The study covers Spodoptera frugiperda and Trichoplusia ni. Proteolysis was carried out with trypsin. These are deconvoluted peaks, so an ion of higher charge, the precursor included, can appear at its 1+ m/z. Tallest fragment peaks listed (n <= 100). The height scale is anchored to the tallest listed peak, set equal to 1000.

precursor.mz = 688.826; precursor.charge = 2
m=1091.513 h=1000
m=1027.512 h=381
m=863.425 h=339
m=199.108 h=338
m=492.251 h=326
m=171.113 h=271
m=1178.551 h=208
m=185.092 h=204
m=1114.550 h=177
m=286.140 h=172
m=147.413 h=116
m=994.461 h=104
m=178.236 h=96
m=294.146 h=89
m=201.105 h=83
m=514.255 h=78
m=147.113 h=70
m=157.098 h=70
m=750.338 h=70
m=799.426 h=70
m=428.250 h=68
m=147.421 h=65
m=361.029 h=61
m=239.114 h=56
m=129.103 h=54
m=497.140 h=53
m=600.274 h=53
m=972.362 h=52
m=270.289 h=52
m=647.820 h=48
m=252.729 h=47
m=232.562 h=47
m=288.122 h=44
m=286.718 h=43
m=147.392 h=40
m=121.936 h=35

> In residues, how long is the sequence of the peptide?
The peptide has 12 residues.

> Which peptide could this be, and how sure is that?
TPSPMLEEPTM(ox)K, secure

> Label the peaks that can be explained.
129.103 → y1-H2O
147.113 → y1
157.098 → internal-PS-CO
171.113 → a2
185.092 → internal-PS
199.108 → b2
286.140 → b3
294.146 → y2
428.250 → y4-CH4SO
492.251 → y4
600.274 → internal-PMLEE
750.338 → y6
799.426 → y7-CH4SO
863.425 → y7
994.461 → y8
1027.512 → y9-CH4SO
1091.513 → y9
1114.550 → y10-CH4SO
1178.551 → y10

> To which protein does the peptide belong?
Protein RCC2 homolog (LOC113506638, A0A7E5WWN6, Trichoplusia ni), residues 57 to 68.

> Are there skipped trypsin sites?
It has none.

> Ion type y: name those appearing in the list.
y1, y2, y4, y6, y7, y8, y9 and y10.

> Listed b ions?
b2 and b3.